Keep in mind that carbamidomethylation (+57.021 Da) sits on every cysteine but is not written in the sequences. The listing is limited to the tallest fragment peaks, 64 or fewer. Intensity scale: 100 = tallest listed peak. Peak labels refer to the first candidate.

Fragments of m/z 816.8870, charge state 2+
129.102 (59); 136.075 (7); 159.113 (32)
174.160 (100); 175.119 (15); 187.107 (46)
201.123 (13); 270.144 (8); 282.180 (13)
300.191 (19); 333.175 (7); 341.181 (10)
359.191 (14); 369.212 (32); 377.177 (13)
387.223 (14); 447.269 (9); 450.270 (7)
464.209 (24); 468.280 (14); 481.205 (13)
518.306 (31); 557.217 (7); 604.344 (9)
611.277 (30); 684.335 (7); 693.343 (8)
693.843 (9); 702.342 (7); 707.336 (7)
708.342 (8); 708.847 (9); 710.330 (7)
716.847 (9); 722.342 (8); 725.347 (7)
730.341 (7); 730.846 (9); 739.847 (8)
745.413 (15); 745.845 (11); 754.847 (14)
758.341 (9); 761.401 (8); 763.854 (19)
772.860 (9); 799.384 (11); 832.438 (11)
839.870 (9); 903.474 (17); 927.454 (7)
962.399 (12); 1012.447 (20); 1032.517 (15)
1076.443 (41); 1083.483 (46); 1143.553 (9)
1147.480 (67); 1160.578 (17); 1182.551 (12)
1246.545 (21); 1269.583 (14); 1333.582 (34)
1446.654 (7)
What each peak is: 175.119 [y1]; 377.177 [y3]; 464.209 [y4]; 611.277 [y5]; 758.341 [y6]; 962.399 [y8]; 1076.443 [y9]; 1147.480 [y10]; 1246.545 [y11]; 1333.582 [y12]; 1446.654 [y13]; 187.107 [b2]; 300.191 [b3]; 387.223 [b4]; 1012.447 [y9-CH4SO]; 1083.483 [y10-CH4SO]; 1182.551 [y11-CH4SO]; 1269.583 [y12-CH4SO]; 282.180 [b3-H2O]; 369.212 [b4-H2O]; 468.280 [b5-H2O]; 159.113 [a2]
Potential peptides:
#1 SVLSVANM[Oxidation]GFFSSDR, 99%
Modified residues: oxidation on M8
Formula: C70H109N19O24S
Theoretical neutral mass: 1631.7614 Da
Error: -1.2 ppm
Explained intensity: 48%
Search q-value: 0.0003
Protein's organism: Candida albicans

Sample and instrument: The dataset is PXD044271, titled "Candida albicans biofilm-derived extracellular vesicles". The biological material was derived from Candida albicans. Recorded for this sample: strain: SC5314; material: biofilm-derived extracellular vesicles; medium: RPMI 1640 with HEPES; time: 48 h biofilm growth. Protease: trypsin. Instrument | Q Exactive HF.